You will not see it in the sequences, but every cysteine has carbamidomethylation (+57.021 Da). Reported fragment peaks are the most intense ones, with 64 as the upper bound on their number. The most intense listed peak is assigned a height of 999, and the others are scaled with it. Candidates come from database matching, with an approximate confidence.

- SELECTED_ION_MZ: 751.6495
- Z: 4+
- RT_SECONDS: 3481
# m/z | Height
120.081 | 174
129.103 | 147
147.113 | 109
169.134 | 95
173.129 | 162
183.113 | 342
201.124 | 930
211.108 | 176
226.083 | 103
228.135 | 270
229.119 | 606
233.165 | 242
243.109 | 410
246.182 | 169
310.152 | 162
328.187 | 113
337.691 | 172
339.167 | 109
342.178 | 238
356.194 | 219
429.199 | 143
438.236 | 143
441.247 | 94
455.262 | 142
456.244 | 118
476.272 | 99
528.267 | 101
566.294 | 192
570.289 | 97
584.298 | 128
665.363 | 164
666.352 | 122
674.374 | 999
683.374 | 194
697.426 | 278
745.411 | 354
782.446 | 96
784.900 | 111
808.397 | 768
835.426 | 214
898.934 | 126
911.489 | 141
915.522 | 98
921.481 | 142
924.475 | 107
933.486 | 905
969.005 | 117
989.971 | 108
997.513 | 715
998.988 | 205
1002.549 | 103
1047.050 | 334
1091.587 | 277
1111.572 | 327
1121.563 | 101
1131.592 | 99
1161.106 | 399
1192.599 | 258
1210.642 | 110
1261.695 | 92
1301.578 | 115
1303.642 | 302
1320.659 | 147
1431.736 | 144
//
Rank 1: EVINQVVEVGAPVTHKGDESGLAPTTEVK
Confidence in the match: very high
PTMs: none
Formula: C130H215N35O46
Calculated monoisotopic mass: 3002.5560 Da
Mass error: +4.3 ppm
Order taken from the database: E1-V2, I3-N4, P12-V13, G17-D18, G21-L22, P24-T25, T26-E27
Fragment annotation:
129.103,y1-H2O+
147.113,y1+
201.124,a2+
211.108,b2-H2O+
228.135,internal-IN
229.119,b2+
243.109,internal-NQ
246.182,y2+
328.187,internal-VVE
337.691,y6++
342.178,internal-NQV
356.194,internal-INQ
429.199,internal-PTTE
438.236,b4-H2O+
441.247,internal-NQVV
455.262,internal-VINQ
456.244,b4+
476.272,y4+
528.267,internal-PTTEV
665.363,b6-H2O+
666.352,b6-NH3+
674.374,y6+
683.374,b6+
745.411,y7+
782.446,b7+
784.900,y15++
835.426,y16++
911.489,b8+
915.522,y9+
924.475,y18-H2O++
933.486,y18++
969.005,y19++
997.513,y20++
1002.549,y10+
1047.050,y21++
1111.572,y22++
1131.592,y11+
1161.106,y23++
1210.642,y24++
1303.642,y13+
1431.736,y14+

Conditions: The sample was digested using trypsin. Peptides were fragmented with HCD and the spectra were recorded on Orbitrap Fusion Lumos.